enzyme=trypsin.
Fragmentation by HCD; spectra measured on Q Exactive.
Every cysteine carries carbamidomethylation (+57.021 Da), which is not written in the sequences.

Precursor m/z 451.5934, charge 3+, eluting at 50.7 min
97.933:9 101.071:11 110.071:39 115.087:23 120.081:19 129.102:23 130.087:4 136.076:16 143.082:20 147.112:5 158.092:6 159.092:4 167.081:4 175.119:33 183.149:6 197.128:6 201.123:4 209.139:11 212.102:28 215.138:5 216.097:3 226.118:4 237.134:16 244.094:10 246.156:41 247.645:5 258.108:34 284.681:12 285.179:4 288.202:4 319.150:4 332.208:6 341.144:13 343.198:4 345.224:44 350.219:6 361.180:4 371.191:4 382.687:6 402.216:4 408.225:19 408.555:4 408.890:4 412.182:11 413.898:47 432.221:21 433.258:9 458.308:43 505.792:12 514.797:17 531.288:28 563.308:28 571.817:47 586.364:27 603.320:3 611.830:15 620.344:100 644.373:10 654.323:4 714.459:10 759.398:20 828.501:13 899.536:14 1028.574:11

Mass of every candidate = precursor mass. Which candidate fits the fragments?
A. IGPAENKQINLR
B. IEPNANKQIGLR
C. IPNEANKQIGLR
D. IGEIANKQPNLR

Best fit: C
Counting the matched b and y ions gives 3 for A, 9 for B, 12 for C and 3 for D.

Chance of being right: 0.99
Ion assignments: y11++ 620.34, y10++ 571.82, y11+++ 413.90, y3 345.22, y4 458.31, y1 175.12, y10-NH3++ 563.31, internal PN 212.10, y5 586.36, y9++ 514.80, y11-NH3++ 611.83, y8 899.54, y7 828.50, internal PNE 341.14, y9-H2O++ 505.79, immonium Q 101.07, y9 1028.57, internal PNEA 412.18, y6 714.46, internal NE 244.09, y1-NH3 158.09, a2 183.15, y2 288.20, internal PNEANK 654.32, y5-NH3++ 285.18, internal NE-CO 216.10